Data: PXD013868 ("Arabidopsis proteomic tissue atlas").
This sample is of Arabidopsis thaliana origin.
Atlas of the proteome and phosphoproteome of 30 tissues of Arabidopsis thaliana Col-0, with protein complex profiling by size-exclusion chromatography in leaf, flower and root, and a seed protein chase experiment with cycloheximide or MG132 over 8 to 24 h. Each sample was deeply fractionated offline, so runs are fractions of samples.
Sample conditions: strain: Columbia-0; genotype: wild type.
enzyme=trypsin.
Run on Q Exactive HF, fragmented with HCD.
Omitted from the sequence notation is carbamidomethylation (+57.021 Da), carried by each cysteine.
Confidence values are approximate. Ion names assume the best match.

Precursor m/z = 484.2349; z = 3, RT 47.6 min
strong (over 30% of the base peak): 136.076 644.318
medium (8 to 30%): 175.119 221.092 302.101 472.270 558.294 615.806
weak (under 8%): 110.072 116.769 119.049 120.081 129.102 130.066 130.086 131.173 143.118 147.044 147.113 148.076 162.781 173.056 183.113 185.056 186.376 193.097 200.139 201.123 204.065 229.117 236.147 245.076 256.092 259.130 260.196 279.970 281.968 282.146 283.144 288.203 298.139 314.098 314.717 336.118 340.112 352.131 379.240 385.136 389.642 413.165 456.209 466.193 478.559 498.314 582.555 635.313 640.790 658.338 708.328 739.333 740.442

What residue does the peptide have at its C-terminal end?
R, that is, arginine.

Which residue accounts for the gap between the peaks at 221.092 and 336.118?
The distance between the peaks is 115.026, which fits the residue mass of aspartate (D), 115.027.

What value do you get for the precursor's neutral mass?
1449.683 Da; that is (m/z − 1.00728) times 3.

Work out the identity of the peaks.
136.08 is immonium Y; 173.06 is int(GD); 175.12 is y1; 193.10 is a2; 221.09 is b2; 302.10 is int(DGE); 314.72 is y5²⁺; 336.12 is b3; 379.24 is y6²⁺; 472.27 is y8²⁺; 478.56 is prec-NH3³⁺; 498.31 is y4-NH3; 558.29 is y10²⁺; 615.81 is y11²⁺; 635.31 is y12-H2O²⁺; 644.32 is y12²⁺; 740.44 is y6-NH3

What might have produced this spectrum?
YGDGDGEELALRR
Estimated confidence: firm, 99%
Close rivals: none found